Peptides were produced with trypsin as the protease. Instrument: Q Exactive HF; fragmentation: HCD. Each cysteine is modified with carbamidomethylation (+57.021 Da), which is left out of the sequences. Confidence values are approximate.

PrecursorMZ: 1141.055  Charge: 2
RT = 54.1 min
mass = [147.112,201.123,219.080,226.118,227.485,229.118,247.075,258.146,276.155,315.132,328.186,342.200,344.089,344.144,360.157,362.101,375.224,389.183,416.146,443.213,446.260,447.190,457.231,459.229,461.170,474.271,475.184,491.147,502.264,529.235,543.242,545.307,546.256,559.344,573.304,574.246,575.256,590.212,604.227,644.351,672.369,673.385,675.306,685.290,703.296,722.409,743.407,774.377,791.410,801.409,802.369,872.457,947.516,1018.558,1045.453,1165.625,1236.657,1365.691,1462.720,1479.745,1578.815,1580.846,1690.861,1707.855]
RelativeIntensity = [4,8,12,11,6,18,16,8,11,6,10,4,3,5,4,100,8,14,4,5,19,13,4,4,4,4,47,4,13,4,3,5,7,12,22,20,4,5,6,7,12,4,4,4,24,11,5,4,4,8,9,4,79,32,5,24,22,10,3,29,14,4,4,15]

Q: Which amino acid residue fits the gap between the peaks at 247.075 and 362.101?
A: Gap 115.026: aspartate (D), residue mass 115.027.

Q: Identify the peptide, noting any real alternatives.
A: DMDLVEVNEAFAPQYLAVEK
Estimated confidence: confident, 99%

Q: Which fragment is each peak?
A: y1 at 147.112; int(DL-28) at 201.123; a2 at 219.080; int(PQ) at 226.118; int(DL) at 229.118; b2 at 247.075; y2-18 at 258.146; y2 at 276.155; int(NEA) at 315.132; int(DLV) at 328.186; int(LVE) at 342.200; b3-18 at 344.089; int(MDL) at 360.157; b3 at 362.101; y3 at 375.224; int(PQY) at 389.183; y4 at 446.260; a4 at 447.190; int(DLVE) at 457.231; int(MDLV) at 459.229; b4 at 475.184; int(PQYL) at 502.264; y5 at 559.344; int(PQYLA) at 573.304; int(PQYLAV) at 672.369; a6 at 675.306; b6-18 at 685.290; b6 at 703.296; y6 at 722.409; b7 at 802.369; y8 at 947.516; y9 at 1018.558; b9 at 1045.453; y10 at 1165.625; y11 at 1236.657; y13-17 at 1462.720; y13 at 1479.745; y14 at 1578.815; y15 at 1707.855

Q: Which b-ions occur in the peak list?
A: b2, b3, b4, b6, b7 and b9.